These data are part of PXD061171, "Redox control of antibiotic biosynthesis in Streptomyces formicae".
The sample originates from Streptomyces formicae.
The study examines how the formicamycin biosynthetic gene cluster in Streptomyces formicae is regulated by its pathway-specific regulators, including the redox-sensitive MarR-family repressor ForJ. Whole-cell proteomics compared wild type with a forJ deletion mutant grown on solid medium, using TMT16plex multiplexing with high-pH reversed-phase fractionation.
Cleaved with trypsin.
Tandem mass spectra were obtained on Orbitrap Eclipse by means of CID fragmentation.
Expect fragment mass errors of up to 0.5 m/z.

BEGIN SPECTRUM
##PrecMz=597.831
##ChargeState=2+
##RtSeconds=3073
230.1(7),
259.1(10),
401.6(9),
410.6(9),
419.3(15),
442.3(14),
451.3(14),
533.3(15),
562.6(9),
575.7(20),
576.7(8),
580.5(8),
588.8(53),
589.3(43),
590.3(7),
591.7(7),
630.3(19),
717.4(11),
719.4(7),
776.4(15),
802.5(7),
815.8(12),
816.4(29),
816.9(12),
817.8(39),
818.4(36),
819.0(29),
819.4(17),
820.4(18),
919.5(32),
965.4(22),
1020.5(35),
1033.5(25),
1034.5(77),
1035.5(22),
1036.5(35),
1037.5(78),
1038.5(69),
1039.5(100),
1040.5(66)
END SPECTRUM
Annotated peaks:
588.8 parent-18^2
1020.5 b6
919.5 b5
820.4 b4
419.3 b1
776.4 y6
259.1 y2-17
802.5 b4-18
719.4 b3
Top candidate: (tmtpro)-NWNTVTR
Confidence: 99%
Other possibilities: none
Formula: C46[13C]7H84N14[15N]2O15
Share of listed intensity explained: 18%
From protein: DUF1697 domain-containing protein (KY5_6332, A0A291QHR4)
Residues: 169-175
Neutral mass: 1193.647 Da